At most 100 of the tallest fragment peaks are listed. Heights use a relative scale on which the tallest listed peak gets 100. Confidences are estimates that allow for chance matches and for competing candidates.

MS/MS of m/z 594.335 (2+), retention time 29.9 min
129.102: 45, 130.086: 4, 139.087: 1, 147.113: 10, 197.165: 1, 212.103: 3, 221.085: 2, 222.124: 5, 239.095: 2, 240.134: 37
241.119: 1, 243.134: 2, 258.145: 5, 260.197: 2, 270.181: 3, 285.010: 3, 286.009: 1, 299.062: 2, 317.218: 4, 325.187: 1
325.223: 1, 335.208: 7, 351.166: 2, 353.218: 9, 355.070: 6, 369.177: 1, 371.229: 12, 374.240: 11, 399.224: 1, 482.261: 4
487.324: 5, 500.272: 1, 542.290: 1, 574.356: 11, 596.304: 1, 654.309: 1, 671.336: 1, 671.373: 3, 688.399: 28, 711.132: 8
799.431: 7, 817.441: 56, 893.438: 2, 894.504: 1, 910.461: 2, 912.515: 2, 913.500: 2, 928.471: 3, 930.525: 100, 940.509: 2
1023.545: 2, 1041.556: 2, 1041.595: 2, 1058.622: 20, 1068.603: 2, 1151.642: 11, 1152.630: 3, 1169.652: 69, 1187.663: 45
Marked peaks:
147.113 y1
260.197 y2
317.218 y3
374.240 y4
487.324 y5
574.356 y6
688.399 y7
817.441 y8
930.525 y9
1058.622 y10
258.145 b2
371.229 b3
500.272 b4
928.471 b9
1041.556 b10
129.102 y1-H2O
130.086 y1-NH3
671.373 y7-NH3
799.431 y8-H2O
912.515 y9-H2O
913.500 y9-NH3
1041.595 y10-NH3
240.134 b2-H2O
241.119 b2-NH3
353.218 b3-H2O
482.261 b4-H2O
596.304 b5-H2O
910.461 b9-H2O
1023.545 b10-H2O
1187.663 prec
243.134 int. LE
Assignment: EKLENSLGGIK
Estimated confidence: secure
Elemental formula: C51H90N14O18
Calculated monoisotopic mass: 1186.6558 Da
Matched intensity: 76%
Bonds covered: 10 of 10
From protein: Small ribosomal subunit protein uS2 (rpsB, P0A7V2)
Position in protein: 142-152
Species: Escherichia coli
Measured neutral mass: 1186.655 Da
Stretches of unproven order: none

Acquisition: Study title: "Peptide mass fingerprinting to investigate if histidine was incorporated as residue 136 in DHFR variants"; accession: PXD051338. The sample under study is from Escherichia coli. Experimental condition: material: SDS-PAGE gel band of in vitro translated DHFR (PURE system); extract: in-gel Asp-N digest. The digesting enzyme was Asp-N. Measured on Orbitrap Exploris 480.